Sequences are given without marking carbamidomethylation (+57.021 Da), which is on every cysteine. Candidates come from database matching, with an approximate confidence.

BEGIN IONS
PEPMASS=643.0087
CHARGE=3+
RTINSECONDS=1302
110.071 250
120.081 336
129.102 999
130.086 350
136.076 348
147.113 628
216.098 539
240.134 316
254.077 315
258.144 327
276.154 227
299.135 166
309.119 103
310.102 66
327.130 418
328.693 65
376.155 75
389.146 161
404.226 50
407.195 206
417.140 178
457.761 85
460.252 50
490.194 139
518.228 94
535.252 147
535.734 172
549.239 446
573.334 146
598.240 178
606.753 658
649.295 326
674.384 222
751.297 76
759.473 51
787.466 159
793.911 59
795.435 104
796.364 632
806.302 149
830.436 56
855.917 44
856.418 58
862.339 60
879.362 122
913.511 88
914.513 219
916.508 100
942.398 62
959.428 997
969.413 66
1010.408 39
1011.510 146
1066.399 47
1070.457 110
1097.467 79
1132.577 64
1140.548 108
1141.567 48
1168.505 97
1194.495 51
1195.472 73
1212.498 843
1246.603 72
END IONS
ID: RTTTITIESEGKGSTFAK (good)
Modifications: none | Calculated mass: 1926.0058 Da | Mass error: -0.8 ppm | Bond coverage: 7 of 17 | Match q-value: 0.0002 | Observed mass: 1926.004 Da
Ions assigned: [(120.08, "immonium F"), (129.10, "y1-H2O"), (130.09, "y1-NH3"), (147.11, "y1"), (328.69, "b6-H2O++"), (460.25, "b4"), (573.33, "b5"), (674.38, "b6"), (759.47, "a7"), (787.47, "b7"), (795.44, "y8"), (916.51, "b8"), (1011.51, "y10"), (1132.58, "b10"), (1140.55, "y11")]

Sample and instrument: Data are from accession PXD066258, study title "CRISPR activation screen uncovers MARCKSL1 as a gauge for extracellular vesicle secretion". The sample was sourced from Homo sapiens. Peptides were produced with trypsin as the protease. These are HCD spectra.